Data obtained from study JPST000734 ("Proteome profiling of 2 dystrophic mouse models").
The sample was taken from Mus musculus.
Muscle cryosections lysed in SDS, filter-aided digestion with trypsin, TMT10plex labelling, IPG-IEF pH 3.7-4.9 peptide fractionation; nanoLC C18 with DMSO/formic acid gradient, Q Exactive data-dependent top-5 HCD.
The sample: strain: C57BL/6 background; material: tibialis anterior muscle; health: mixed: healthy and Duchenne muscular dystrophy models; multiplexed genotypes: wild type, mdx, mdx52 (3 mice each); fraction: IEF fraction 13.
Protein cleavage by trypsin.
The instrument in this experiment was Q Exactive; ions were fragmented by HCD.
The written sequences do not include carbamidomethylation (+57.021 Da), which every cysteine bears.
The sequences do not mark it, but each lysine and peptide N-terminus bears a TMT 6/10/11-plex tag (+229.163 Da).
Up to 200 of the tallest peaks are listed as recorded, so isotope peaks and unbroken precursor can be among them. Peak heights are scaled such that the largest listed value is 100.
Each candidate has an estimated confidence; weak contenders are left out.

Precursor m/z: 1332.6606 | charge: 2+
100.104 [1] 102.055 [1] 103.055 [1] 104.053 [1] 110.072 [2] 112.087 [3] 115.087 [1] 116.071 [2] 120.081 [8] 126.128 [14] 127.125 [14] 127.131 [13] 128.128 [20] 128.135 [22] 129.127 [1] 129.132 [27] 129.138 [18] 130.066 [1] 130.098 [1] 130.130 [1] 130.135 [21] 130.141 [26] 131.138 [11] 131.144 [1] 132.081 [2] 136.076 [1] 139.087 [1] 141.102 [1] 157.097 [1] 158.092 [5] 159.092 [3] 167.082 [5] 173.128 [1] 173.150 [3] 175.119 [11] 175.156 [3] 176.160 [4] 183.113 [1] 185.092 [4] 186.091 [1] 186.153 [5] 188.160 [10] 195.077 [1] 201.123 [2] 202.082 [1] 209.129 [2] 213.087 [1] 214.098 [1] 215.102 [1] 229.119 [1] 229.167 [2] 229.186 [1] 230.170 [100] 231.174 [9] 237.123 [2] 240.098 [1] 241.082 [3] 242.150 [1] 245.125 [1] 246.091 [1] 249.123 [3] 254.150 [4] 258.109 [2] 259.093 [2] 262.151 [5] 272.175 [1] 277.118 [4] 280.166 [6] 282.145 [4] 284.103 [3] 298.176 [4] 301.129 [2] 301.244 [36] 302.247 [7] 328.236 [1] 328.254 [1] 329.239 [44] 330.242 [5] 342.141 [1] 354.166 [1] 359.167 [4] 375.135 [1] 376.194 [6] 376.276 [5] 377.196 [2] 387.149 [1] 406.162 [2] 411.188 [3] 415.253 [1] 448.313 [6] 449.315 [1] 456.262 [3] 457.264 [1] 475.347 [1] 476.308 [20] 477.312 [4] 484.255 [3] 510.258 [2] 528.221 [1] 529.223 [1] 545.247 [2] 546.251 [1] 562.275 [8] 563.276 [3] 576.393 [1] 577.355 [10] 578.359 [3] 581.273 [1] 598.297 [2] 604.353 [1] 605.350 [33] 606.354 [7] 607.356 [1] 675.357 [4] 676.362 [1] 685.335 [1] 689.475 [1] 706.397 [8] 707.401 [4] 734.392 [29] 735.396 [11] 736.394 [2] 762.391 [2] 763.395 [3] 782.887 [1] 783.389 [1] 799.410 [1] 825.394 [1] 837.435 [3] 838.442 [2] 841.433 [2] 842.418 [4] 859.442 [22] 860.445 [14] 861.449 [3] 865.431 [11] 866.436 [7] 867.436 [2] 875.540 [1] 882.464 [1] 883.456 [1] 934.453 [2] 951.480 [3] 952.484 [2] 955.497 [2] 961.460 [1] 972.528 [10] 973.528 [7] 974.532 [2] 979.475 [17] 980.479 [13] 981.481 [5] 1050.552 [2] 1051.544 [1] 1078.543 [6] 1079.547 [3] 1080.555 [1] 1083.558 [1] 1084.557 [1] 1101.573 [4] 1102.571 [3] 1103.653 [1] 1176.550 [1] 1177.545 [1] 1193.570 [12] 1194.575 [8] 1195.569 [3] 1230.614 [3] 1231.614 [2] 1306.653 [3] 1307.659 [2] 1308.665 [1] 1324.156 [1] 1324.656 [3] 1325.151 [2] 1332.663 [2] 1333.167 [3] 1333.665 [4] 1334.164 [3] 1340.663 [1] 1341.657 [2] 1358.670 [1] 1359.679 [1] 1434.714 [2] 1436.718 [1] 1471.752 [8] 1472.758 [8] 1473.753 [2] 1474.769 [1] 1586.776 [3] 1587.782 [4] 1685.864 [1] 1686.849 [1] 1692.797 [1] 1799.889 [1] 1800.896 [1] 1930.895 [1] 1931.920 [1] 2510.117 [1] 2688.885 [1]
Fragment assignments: 175.119 = y1 +R, 262.151 = y2 +S, 376.194 = y3 +N, 562.275 = y4 +W, 675.357 = y5 +L, 762.391 = y6 +S, 859.442 = y7 +P, 972.528 = y8 +L, 1101.573 = y9 +E, 1230.614 = y10 +E, 1358.670 = y11 +Q, 1471.752 = y12 +L, 1586.776 = y13 +D, 1685.864 = y14 +V, 1799.889 = y15 +N, 329.239 = b1 +V, 476.308 = b2 +F, 605.350 = b3 +E, 734.392 = b4 +E, 865.431 = b5 +M, 979.475 = b6 +N, 1078.543 = b7 +V, 1193.570 = b8 +D, 1306.653 = b9 +L, 1434.714 = b10 +Q, 1692.797 = b12 +EE, 158.092 = y1-NH3, 245.125 = y2-NH3, 359.167 = y3-NH3, 545.247 = y4-NH3, 841.433 = y7-H2O, 842.418 = y7-NH3, 955.497 = y8-NH3, 1083.558 = y9-H2O, 1340.663 = y11-H2O, 961.460 = b6-H2O, 1176.550 = b8-NH3, 301.244 = a1, 448.313 = a2, 577.355 = a3, 706.397 = a4, 837.435 = a5, 951.480 = a6, 1050.552 = a7, 1324.156 = precursor-NH3^2, 1332.663 = precursor^2, 157.097 = internal-PS-CO, 167.082 = internal-PS-H2O, 173.128 = internal-SL-CO, 183.113 = internal-SL-H2O, 185.092 = internal-PS, 201.123 = internal-SL, 202.082 = internal-NS, 215.102 = internal-VD, 229.119 = internal-DL, 240.098 = internal-QE-H2O, 241.082 = internal-EE-H2O, 242.150 = internal-LQ, 246.091 = internal-MN, 249.123 = internal-FE-CO, 258.109 = internal-QE, 259.093 = internal-EE, 277.118 = internal-FE, 280.166 = internal-LPS-H2O, 298.176 = internal-LPS, 301.129 = internal-WN, 375.135 = internal-EMN, 387.149 = internal-QEE, 406.162 = internal-FEE, 484.255 = internal-PSLW, 598.297 = internal-PSLWN, 685.335 = internal-PSLWNS, 102.055 = immonium E, 104.053 = immonium M, 112.087 = immonium R-NH3, 120.081 = immonium F, 159.092 = immonium W, 230.170 = cleaved tag, 126.128 = reporter ion, 127.125 = reporter ion, 127.131 = reporter ion, 128.128 = reporter ion, 128.135 = reporter ion, 129.127 = reporter ion, 129.132 = reporter ion, 129.138 = reporter ion, 130.130 = reporter ion, 130.135 = reporter ion, 130.141 = reporter ion, 131.138 = reporter ion, 131.144 = reporter ion, 231.174 = cleaved tag 13C, 302.247 = a1 13C, 330.242 = b1 13C, 377.196 = y3 13C, 449.315 = a2 13C, 477.312 = b2 13C, 546.251 = y4-NH3 13C, 563.276 = y4 13C, 578.359 = a3 13C, 606.354 = b3 13C, 607.356 = b3 13C2, 676.362 = y5 13C, 707.401 = a4 13C, 735.396 = b4 13C, 736.394 = b4 13C2, 838.442 = a5 13C, 860.445 = y7 13C, 861.449 = y7 13C2, 866.436 = b5 13C, 867.436 = b5 13C2, 952.484 = a6 13C, 973.528 = y8 13C, 974.532 = y8 13C2, 980.479 = b6 13C, 981.481 = b6 13C2, 1079.547 = b7 13C, 1080.555 = b7 13C2, 1084.557 = y9-H2O 13C, 1102.571 = y9 13C, 1177.545 = b8-NH3 13C, 1194.575 = b8 13C, 1195.569 = b8 13C2, 1231.614 = y10 13C, 1307.659 = b9 13C, 1308.665 = b9 13C2, 1333.167 = precursor^2 13C, 1333.665 = precursor^2 13C2, 1334.164 = precursor^2 13C3, 1359.679 = y11 13C, 1472.758 = y12 13C, 1473.753 = y12 13C2, 1474.769 = y12 13C3, 1587.782 = y13 13C, 1800.896 = y15 13C
Best match: VFEEMNVDLQEELPSLWNSR [99%]
Modified residues: only the fixed ones
Molecular formula: C115[13C]4H183N28[15N]O38S
Theoretical neutral mass: 2663.3104 Da
Explained intensity: 89%
Bond coverage: 19 of 19
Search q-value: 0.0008
Protein: Myc box-dependent-interacting protein 1 (Bin1, O08539)
Neutral mass: 2663.307 Da
Order taken from the database: none